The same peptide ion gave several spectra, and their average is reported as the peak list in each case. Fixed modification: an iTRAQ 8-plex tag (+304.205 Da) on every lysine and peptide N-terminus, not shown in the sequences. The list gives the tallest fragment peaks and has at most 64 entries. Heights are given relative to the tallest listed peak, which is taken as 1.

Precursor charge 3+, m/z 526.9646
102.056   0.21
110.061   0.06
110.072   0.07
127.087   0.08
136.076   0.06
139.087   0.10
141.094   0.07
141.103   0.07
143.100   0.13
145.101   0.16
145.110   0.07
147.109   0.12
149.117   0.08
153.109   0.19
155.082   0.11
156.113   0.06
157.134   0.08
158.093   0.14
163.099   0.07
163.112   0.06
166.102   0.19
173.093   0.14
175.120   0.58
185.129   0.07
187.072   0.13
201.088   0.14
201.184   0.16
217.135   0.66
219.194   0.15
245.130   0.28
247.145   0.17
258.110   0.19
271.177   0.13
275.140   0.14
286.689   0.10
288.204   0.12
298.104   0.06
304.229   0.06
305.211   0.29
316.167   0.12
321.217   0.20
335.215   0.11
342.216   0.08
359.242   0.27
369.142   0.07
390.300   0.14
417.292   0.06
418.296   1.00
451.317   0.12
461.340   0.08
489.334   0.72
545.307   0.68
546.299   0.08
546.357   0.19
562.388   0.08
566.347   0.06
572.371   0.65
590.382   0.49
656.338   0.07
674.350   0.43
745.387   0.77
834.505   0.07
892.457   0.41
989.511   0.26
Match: LATPFAEGEALR
Confidence in the match: 99%
Monoisotopic mass: 1577.8720 Da | Share of listed intensity explained: 75% | Backbone bonds with an ion: 10 of 11 | Protein's organism: Escherichia coli | Residues the ladder does not order: G8-E9
Annotated peaks:
mz,ion
102.056,E immonium
145.101,int(AT-CO)
155.082,int(AT-H2O)
157.134,int(AL-CO)
158.093,y1-NH3
173.093,int(AT)
175.120,y1
185.129,int(AL)
187.072,int(EG)
201.088,int(AE)
217.135,int(PF-CO)
245.130,int(PF)
258.110,int(AEG)
271.177,y2-NH3
288.204,y2
305.211,intact tag
316.167,int(PFA)
342.216,y3-NH3
359.242,y3
390.300,a1
418.296,b1
461.340,a2
489.334,b2
545.307,y5
562.388,a3
572.371,b3-H2O
590.382,b3
656.338,y6-H2O
674.350,y6
745.387,y7
834.505,b5
892.457,y8
989.511,y9

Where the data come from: The sample analysed here came from Escherichia coli. Fragmentation mode: HCD.